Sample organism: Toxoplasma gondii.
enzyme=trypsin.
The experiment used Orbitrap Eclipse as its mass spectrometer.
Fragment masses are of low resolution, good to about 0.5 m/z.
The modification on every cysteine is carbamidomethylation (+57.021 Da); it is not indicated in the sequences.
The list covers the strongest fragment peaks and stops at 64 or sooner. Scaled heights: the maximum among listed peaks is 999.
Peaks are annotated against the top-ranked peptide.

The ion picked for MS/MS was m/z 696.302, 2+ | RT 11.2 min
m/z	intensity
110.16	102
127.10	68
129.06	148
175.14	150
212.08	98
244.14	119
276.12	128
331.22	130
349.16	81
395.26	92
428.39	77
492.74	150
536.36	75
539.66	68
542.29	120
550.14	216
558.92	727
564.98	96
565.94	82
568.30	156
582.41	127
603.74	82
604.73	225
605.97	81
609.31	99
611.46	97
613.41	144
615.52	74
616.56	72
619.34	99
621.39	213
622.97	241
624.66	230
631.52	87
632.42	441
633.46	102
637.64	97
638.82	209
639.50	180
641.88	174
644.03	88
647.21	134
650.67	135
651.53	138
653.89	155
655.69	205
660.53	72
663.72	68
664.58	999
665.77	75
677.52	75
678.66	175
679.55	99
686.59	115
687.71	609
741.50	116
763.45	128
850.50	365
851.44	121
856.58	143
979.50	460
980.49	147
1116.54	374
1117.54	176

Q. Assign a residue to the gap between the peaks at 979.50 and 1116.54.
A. The match is histidine (H): gap 137.04, residue mass 137.06.

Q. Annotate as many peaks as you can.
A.
immonium H: 110.16
y_1: 175.14
b_2: 276.12
b_3-H2O: 395.26
b_4: 542.29
y_9++: 558.92
b_5-H2O: 611.46
y_4: 619.34
y_10++: 622.97
p-H2O++: 687.71
y_6: 763.45
y_7: 850.50
y_7 isotope: 851.44
y_8: 979.50
y_8 isotope: 980.49
y_9: 1116.54
y_9 isotope: 1117.54

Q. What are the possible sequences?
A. M[Oxidation]KHESSGFCHR, 0.99

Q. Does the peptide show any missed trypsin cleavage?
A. Count: 1. Location: after K2.

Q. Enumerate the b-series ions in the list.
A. b2 and b4.